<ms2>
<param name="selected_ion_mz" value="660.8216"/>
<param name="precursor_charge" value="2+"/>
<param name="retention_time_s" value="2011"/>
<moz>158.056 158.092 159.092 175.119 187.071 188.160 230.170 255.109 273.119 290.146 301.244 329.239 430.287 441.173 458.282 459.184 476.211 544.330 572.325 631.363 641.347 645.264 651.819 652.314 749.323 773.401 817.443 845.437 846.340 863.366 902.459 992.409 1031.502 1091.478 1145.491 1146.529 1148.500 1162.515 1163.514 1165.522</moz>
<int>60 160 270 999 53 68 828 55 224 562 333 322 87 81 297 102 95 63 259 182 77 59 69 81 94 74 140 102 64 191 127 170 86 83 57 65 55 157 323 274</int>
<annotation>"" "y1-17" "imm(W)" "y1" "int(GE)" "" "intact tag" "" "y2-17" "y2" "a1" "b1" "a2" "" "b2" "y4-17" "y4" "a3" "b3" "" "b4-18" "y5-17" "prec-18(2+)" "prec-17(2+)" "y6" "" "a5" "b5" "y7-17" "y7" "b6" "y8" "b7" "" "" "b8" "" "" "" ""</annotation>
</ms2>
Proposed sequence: (tmt)-VENSWGEDR (confident)
Modifications: a TMT 6/10/11-plex tag on the N-terminus
Taxon: Drosophila melanogaster
Precursor neutral mass: 1319.629 Da
Order not shown by the fragments: S4-W5

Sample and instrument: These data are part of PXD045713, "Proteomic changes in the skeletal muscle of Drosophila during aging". The specimen is from Drosophila melanogaster. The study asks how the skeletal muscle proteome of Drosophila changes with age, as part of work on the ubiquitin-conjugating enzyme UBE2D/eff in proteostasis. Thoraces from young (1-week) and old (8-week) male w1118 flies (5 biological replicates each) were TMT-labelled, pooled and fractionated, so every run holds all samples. Sample conditions: run type: fraction series; strain: w1118; material: thorax (skeletal muscle), male; mixed conditions: age 1 week and 8 weeks; fraction: 1. Peptides were generated by digestion with trypsin. For these measurements the instrument was Orbitrap Fusion and fragmentation was done by HCD.